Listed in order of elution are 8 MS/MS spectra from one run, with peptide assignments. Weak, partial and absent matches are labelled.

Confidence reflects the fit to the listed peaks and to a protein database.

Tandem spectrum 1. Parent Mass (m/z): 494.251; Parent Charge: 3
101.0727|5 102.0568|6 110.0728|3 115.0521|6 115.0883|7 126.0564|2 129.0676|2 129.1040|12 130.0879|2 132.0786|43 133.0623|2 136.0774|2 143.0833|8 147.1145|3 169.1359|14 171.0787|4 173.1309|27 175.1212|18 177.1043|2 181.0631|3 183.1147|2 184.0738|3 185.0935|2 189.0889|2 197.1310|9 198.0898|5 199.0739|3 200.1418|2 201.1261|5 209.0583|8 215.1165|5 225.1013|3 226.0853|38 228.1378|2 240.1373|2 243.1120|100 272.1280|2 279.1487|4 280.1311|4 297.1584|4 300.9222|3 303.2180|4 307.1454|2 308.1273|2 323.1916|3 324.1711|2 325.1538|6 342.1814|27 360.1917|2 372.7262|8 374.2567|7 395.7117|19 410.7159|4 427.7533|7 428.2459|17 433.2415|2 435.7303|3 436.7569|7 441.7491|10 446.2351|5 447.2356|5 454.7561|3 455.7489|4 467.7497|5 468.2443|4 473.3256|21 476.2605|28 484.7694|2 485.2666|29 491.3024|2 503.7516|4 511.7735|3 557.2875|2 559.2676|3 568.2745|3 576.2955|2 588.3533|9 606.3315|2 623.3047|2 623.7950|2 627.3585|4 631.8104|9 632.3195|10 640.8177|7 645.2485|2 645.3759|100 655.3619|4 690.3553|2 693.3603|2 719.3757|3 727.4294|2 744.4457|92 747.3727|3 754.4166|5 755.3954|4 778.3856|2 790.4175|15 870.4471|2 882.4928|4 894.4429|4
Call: TVEEKFDNAK(+57.02)DK (20%); TVEEKFD(+57.02)NAKDK (10%); TVEEKFDNAKD(+57.02)K (5%)
The doubt is over which residue is modified.
Peak labels (top candidate):
102.0568 imm E
129.1040 y1-H2O
130.0879 y1-NH3
147.1145 y1
173.1309 a2
183.1147 b2-H2O
201.1261 b2
511.7735 y8(2+)
576.2955 y9(2+)
631.8104 y10-H2O(2+)
640.8177 y10(2+)
690.3553 y11(2+)
747.3727 y6
894.4429 y7

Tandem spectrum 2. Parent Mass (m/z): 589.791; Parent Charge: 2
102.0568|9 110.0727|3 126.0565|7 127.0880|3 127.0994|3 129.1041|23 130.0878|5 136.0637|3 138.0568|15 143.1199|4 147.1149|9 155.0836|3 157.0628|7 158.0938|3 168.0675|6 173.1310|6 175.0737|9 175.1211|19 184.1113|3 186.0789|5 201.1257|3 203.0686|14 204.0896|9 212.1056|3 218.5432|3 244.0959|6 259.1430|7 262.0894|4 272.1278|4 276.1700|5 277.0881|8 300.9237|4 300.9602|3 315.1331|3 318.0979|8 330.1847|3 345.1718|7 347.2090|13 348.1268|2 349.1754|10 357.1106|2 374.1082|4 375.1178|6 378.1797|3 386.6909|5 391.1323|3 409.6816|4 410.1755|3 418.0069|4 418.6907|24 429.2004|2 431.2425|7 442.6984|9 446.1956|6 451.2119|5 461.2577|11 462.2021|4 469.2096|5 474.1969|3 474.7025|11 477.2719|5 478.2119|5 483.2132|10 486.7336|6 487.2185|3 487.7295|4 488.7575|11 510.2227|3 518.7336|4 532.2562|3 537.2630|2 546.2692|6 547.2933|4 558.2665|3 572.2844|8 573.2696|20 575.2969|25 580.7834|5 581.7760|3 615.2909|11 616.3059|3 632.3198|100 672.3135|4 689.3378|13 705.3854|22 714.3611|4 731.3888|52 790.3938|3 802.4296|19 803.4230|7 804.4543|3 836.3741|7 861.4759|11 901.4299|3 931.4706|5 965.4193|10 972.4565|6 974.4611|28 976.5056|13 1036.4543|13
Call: SDN(+0.98)GVDLKSDK (99%)
Mods: deamidation on N3 | Molecular formula: C47H79N13O22 | Calculated monoisotopic mass: 1177.5463 Da | Explained intensity: 20% | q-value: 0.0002
Peak labels:
129.1041 y1-H2O
130.0878 y1-NH3
147.1149 y1
175.0737 a2
203.0686 b2
318.0979 b3
349.1754 y3
357.1106 b4-H2O
375.1178 b4
431.2425 y8(2+)
477.2719 y4
488.7575 y9(2+)
537.2630 y10-H2O(2+)
546.2692 y10(2+)
580.7834 precursor-H2O(2+)
705.3854 y6
804.4543 y7
861.4759 y8
976.5056 y9

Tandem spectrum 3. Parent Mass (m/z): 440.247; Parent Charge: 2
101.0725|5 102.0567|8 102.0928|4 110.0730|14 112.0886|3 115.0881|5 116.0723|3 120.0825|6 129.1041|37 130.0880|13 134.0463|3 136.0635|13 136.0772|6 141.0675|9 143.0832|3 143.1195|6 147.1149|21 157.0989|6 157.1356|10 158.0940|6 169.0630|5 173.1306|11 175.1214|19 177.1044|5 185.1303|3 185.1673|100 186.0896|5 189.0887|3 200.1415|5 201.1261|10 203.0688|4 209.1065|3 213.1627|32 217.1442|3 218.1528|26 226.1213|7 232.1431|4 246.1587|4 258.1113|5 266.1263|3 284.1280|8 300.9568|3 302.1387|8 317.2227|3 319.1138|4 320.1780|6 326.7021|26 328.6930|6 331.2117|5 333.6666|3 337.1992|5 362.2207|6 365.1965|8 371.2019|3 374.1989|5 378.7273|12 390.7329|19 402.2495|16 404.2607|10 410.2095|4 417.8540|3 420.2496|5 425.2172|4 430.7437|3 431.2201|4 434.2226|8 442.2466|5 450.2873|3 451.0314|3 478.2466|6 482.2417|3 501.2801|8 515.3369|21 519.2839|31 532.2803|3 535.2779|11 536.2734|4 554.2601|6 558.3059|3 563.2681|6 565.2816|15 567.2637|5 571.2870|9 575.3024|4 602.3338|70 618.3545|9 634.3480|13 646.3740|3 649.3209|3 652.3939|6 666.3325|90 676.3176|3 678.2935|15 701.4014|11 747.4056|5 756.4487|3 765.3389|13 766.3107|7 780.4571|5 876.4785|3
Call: IVTSM(+15.99)VGR selected as M+1 (99%)
Mods: oxidation on M5 | Molecular formula: C36H67N11O12S | Calculated monoisotopic mass: 877.4691 Da | Explained intensity: 37% | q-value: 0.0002
Peak labels:
112.0886 imm R-NH3
158.0940 y1-NH3
175.1214 y1
185.1673 a2
213.1627 b2
232.1431 y2
331.2117 y3
333.6666 y6(2+)
374.1989 y7-H2O(2+)
430.7437 precursor-H2O(2+)
478.2466 y4
501.2801 y5-CH4SO
565.2816 y5
602.3338 y6-CH4SO
666.3325 y6
701.4014 y7-CH4SO

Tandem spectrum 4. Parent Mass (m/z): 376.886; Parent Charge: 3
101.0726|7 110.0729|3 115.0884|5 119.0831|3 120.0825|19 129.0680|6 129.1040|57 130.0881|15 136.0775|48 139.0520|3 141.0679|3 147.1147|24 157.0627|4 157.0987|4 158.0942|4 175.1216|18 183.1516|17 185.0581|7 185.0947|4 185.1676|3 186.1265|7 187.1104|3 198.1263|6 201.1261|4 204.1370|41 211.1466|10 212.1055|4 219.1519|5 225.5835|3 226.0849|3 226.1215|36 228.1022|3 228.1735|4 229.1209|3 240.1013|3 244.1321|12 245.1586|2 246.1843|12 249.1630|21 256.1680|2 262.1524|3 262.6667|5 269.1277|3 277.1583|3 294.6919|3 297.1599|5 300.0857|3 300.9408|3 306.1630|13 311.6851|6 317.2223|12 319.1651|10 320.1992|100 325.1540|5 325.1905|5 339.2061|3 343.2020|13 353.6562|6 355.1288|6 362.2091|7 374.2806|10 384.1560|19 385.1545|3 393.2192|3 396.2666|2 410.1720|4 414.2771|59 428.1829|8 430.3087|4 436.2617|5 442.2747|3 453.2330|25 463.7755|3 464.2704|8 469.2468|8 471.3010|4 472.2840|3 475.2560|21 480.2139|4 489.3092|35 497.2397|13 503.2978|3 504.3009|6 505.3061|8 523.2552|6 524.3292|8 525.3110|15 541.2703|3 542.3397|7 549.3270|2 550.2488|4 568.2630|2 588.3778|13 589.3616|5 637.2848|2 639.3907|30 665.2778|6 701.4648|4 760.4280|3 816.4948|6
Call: T(-18.01)TQDLVDKVK (40%); TT(-18.01)QDLVDKVK (40%)
The doubt is over which residue is modified.
Peak labels (top candidate):
101.0726 imm Q
129.1040 y1-H2O
130.0881 y1-NH3
147.1147 y1
157.0987 a2
185.0947 b2
228.1735 y2-H2O
245.1586 y4(2+)
246.1843 y2
294.6919 y5(2+)
374.2806 y3
410.1720 b4-H2O
428.1829 b4
463.7755 y8-H2O(2+)
464.2704 y8-NH3(2+)
471.3010 y4-H2O
472.2840 y4-NH3
489.3092 y4
523.2552 b5-H2O
541.2703 b5
588.3778 y5
701.4648 y6
816.4948 y7

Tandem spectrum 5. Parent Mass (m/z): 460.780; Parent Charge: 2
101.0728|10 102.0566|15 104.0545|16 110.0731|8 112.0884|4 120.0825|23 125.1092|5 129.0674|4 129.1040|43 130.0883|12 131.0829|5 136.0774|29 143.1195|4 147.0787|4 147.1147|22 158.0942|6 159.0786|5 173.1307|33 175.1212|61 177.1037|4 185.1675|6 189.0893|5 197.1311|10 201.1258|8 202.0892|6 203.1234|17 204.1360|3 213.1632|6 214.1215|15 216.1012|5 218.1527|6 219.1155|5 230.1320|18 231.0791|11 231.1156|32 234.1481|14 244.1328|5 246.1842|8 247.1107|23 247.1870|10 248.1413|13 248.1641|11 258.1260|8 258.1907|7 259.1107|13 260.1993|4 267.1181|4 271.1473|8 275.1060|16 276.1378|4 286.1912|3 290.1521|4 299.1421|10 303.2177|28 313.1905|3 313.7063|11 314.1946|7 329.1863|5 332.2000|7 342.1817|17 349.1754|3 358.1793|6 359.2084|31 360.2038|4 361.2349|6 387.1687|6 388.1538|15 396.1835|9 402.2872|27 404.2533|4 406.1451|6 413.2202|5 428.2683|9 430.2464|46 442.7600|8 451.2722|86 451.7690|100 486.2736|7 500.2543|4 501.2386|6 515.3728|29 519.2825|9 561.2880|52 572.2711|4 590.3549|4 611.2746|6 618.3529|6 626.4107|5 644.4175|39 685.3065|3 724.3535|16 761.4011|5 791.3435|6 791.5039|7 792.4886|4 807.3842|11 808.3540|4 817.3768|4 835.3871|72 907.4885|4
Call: QFELVKR selected as M+1 (99%)
Mods: none | Molecular formula: C42H70N12O11 | Calculated monoisotopic mass: 918.5287 Da | Explained intensity: 38% | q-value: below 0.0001
Peak labels:
101.0728 a1
102.0566 imm E
112.0884 imm R-NH3
120.0825 imm F
158.0942 y1-NH3
175.1212 y1
248.1413 a2
258.1260 b2-H2O
258.1907 y4(2+)
259.1107 b2-NH3
276.1378 b2
286.1912 y2-NH3
303.2177 y2
313.7063 y5-H2O(2+)
387.1687 b3-H2O
388.1538 b3-NH3
402.2872 y3
451.2722 precursor-H2O(2+)
451.7690 precursor-NH3(2+)
500.2543 b4-H2O
501.2386 b4-NH3
515.3728 y4
626.4107 y5-H2O
644.4175 y5

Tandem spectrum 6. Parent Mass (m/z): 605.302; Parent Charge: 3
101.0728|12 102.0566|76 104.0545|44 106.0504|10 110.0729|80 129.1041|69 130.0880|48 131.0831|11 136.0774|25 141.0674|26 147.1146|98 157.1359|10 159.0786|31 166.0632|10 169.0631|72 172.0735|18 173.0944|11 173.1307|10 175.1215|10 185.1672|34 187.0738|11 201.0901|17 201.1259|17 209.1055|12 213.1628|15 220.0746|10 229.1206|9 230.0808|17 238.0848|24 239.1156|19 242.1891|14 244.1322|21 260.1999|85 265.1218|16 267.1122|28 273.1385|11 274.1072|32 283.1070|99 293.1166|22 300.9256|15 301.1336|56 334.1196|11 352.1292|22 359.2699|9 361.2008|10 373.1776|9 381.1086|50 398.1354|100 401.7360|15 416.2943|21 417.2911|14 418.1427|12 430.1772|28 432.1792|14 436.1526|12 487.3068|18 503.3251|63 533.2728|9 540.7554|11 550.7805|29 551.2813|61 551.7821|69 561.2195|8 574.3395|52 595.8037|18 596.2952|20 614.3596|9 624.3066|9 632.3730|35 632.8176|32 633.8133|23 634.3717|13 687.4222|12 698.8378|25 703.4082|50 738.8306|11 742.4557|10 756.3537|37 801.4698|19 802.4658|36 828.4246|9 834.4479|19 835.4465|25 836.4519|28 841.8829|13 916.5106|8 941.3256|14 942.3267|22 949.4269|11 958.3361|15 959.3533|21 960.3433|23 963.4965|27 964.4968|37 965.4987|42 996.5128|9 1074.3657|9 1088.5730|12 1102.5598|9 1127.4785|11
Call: TGDLMAHATNDLSAIQR (85%)
Mods: none | Molecular formula: C74H124N24O27S | Calculated monoisotopic mass: 1812.8788 Da | Explained intensity: 14% | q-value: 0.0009
Peak labels:
101.0728 imm Q
104.0545 imm M
110.0729 imm H
131.0831 a2
141.0674 b2-H2O
159.0786 b2
175.1215 y1
274.1072 b3
401.7360 y7(2+)
487.3068 y4
574.3395 y5
687.4222 y6
828.4246 y15(2+)
1088.5730 y10

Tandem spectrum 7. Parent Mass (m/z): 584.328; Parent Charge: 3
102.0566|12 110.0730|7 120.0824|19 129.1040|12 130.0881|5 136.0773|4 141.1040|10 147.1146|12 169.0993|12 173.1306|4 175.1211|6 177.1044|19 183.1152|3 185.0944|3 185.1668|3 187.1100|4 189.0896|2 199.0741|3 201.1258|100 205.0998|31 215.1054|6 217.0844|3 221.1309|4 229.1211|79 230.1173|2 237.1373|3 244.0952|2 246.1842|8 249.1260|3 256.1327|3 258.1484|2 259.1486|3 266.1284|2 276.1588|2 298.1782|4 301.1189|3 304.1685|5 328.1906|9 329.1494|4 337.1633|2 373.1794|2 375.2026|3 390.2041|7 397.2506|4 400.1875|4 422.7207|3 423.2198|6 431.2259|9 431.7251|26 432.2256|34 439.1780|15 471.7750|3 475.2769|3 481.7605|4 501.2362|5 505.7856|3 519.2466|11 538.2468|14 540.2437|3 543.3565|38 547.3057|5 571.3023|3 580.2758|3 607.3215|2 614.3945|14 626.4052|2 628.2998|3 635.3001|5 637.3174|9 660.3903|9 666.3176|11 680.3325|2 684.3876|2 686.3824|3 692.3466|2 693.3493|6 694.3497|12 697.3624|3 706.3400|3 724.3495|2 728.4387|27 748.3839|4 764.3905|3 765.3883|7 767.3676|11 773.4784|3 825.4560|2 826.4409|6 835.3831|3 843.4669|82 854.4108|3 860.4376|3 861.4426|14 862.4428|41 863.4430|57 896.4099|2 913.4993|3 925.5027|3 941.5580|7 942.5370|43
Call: no confident match

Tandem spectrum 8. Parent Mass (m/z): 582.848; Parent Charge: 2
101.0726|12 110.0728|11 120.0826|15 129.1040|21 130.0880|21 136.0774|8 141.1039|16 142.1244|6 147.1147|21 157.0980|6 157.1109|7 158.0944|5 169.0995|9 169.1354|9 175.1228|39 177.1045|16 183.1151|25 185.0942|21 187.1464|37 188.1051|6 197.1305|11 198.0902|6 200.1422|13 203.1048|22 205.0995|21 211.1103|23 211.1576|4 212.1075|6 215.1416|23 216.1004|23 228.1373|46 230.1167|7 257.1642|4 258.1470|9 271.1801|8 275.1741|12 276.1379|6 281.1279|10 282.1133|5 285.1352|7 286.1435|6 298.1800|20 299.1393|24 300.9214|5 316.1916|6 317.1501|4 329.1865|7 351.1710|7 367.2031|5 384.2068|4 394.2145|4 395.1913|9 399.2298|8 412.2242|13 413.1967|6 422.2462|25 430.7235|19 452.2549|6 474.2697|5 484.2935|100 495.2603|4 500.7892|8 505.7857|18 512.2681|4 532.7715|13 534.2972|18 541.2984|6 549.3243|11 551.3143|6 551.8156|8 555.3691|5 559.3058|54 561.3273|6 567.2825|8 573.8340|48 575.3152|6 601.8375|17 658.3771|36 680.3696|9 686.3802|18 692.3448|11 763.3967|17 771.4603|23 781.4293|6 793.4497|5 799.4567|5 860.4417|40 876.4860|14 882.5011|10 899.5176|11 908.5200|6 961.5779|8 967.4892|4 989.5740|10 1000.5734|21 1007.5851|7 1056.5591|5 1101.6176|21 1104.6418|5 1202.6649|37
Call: RVQFMTIIR selected as M+1 (85%)
Mods: none | Molecular formula: C52H90N16O12S | Calculated monoisotopic mass: 1162.6645 Da | Explained intensity: 14% | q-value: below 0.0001
Peak labels:
101.0726 imm Q
120.0826 imm F
157.1109 y1-H2O
158.0944 y1-NH3
175.1228 y1
271.1801 y2-NH3
573.8340 precursor-NH3(2+)
763.3967 b6
876.4860 b7
908.5200 y7
961.5779 a8
989.5740 b8
1007.5851 y8

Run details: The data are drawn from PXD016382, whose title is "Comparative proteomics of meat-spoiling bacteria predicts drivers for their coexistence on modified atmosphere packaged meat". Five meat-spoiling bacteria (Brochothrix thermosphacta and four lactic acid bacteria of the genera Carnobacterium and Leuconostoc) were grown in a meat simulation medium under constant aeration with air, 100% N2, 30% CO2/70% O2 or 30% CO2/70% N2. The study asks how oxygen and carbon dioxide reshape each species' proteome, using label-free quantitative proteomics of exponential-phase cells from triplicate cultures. The sample: material: bacterial cells; medium: meat simulation medium; time: exponential growth phase. Enzymatic digestion was performed using trypsin. These are HCD spectra acquired on Q Exactive HF-X.